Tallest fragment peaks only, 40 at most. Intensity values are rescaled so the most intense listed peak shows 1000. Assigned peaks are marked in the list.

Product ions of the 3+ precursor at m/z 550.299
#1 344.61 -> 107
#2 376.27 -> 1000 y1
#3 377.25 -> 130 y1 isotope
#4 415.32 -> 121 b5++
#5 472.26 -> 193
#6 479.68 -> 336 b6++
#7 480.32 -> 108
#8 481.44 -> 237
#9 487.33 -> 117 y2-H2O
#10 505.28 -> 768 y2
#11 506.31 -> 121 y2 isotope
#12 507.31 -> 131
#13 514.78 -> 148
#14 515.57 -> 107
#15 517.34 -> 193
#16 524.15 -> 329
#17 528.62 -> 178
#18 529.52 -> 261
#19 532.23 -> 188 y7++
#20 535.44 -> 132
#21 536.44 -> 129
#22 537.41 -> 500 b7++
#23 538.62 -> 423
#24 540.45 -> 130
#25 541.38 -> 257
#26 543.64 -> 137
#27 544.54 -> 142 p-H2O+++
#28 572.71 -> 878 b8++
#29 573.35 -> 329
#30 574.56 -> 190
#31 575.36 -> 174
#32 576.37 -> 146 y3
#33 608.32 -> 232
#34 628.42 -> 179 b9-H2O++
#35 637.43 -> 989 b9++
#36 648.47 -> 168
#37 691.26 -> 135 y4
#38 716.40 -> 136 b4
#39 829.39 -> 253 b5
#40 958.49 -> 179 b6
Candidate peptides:
* [TMT6plex]-LDEELEDAEK[TMT6plex] (0.99)
PTMs: a TMT 6/10/11-plex tag on the N-terminus and a TMT 6/10/11-plex tag on K10; Theoretical neutral mass: 1647.8609 Da; Bond coverage: 7 of 9; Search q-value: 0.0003; Source protein: 26S proteasome non-ATPase regulatory subunit 6 (PSMD6, Q15008); Protein's organism: Homo sapiens; Precursor neutral mass: 1647.875 Da

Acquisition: Material from Homo sapiens was analysed. Sample conditions: material: formalin-fixed paraffin-embedded tumour tissue; clinical group: soft tissue sarcoma; mixed: 10 sarcoma patient samples plus pooled reference; fraction: high-pH fraction 04. Digestion of the proteins employed trypsin. The fragmentation method was CID, and the measurements were made on Orbitrap Fusion Lumos. Fragment m/z values are accurate only to about 0.5.